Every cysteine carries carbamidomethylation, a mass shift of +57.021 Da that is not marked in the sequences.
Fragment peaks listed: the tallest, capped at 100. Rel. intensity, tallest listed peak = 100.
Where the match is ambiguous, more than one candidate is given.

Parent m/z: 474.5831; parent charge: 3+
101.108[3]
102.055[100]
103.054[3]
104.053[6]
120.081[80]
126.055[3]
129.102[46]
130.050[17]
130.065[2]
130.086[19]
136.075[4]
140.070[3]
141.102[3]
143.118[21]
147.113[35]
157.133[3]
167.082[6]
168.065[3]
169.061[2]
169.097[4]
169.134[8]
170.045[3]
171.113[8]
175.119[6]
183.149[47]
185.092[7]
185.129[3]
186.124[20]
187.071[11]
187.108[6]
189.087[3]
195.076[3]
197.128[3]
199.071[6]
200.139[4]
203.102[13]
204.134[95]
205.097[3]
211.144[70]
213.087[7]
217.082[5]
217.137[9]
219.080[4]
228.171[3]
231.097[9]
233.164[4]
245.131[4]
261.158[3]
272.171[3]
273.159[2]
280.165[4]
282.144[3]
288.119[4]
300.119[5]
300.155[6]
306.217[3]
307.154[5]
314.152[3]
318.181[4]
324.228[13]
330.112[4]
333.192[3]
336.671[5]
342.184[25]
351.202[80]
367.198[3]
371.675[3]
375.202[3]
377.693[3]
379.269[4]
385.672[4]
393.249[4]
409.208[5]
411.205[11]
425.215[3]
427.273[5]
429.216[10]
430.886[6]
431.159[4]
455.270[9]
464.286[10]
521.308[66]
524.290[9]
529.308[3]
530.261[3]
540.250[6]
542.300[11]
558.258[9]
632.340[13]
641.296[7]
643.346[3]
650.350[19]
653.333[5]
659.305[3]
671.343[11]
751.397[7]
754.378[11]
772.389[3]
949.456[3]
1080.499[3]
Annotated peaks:
147.113 y1 +K
204.134 y2 +G
351.202 y3 +F
464.286 y4 +L
521.308 y5 +G
261.158 y5 2+
650.350 y6 +E
751.397 y7 +T
211.144 b2 +IP
324.228 b3 +L
455.270 b4 +M
542.300 b5 +S
671.343 b6 +E
772.389 b7 +T
129.102 y1-H2O
130.086 y1-NH3
186.124 y2-H2O
187.108 y2-NH3
333.192 y3-H2O
632.340 y6-H2O
367.198 y7-H2O 2+
949.456 y9-H2O
1080.499 y10-H2O
306.217 b3-H2O
524.290 b5-H2O
653.333 b6-H2O
754.378 b7-H2O
183.149 a2
427.273 a4
643.346 a6
143.118 internal-GL-CO
169.061 internal-EG-H2O
171.113 internal-GL
187.071 internal-EG
189.087 internal-SE-CO
199.071 internal-SE-H2O
203.102 internal-ET-CO
205.097 internal-FG
213.087 internal-ET-H2O
217.082 internal-SE
217.137 internal-LM-CO
219.080 internal-MS
231.097 internal-ET
245.131 internal-LM
282.144 internal-EGL-H2O
288.119 internal-TEG
300.155 internal-EGL
318.181 internal-GLF
342.184 internal-PLM
375.202 internal-GLFG
429.216 internal-PLMS
558.258 internal-PLMSE
659.305 internal-PLMSET
101.108 imm. K
102.055 imm. E
104.053 imm. M
120.081 imm. F
Proposed peptide: IPLMSETEGLFGK 99%
Elemental formula: C64H104N14O20S; Calculated monoisotopic mass: 1420.7272 Da; Error: +0.2 ppm; Share of listed intensity explained: 84%; Backbone bonds with an ion: 11 of 12; Species: Aliivibrio salmonicida; Residues the ladder does not order: I1-P2

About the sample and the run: The sample is from Aliivibrio salmonicida LFI1238. The sample: strain: LFI1238; medium: minimal medium with 1% beta-chitin as sole carbon source; time: mid-exponential phase. The proteins had been digested by trypsin. For these measurements the instrument was Q Exactive and fragmentation was done by HCD.